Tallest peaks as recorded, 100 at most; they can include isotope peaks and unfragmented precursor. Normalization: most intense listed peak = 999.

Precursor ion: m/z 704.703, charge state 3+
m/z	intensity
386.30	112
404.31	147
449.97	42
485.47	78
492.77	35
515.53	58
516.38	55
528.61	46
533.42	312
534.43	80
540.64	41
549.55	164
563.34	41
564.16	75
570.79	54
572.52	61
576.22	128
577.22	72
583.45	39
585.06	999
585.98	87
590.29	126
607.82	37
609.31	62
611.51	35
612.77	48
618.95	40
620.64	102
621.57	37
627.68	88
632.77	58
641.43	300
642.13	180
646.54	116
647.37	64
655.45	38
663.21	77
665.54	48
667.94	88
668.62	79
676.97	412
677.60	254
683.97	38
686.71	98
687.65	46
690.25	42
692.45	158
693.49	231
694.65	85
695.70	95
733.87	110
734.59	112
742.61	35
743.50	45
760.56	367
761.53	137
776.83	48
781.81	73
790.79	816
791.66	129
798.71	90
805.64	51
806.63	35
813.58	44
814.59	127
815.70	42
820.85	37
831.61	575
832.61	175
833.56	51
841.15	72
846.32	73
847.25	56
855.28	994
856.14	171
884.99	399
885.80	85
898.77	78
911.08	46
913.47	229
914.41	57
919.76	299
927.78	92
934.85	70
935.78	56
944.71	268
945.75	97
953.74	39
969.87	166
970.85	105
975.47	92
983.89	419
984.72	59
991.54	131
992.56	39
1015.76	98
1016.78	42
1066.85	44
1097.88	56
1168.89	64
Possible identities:
1) ERIEQELAQALANLEEQK - firm
Formula: C89H150N26O33
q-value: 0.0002
Neutral mass: 2111.087 Da
Peak labels:
| m/z | ion |
|---|---|
| 585.06 | b10 2+ |
| 855.28 | b15 2+ |
| 790.79 | b14 2+ |
| 831.61 | y7 |
| 983.89 | b17 2+ |
| 676.97 | b12 2+ |
| 760.56 | y6 |
| 533.42 | y4 |
| 641.43 | b11 2+ |
| 919.76 | b16 2+ |
| 944.71 | y8 |
| 832.61 | y7 isotope |
| 549.55 | b9 2+ |
| 404.31 | y3 |
| 761.53 | y6 isotope |
| 814.59 | y7-NH3 |
| 646.54 | y5 |
| 1015.76 | y9 |
| 945.75 | y8 isotope |
| 534.43 | y4 isotope |
| 1168.89 | b10 |
| 647.37 | y5 isotope |
| 572.52 | y10 2+ |
| 743.50 | y6-NH3 |
| 813.58 | y7-H2O |
| 815.70 | y7-NH3 isotope |
| 1016.78 | y9 isotope |

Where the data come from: Source organism: Selaginella moellendorffii. Recorded for this sample: run type: fraction series; material: green tissue; extract: native protein extract, size exclusion chromatography; fraction: SEC fraction 12. Proteolysis: trypsin. Recorded on Orbitrap Fusion Lumos. Expect fragment mass errors of up to 0.5 m/z.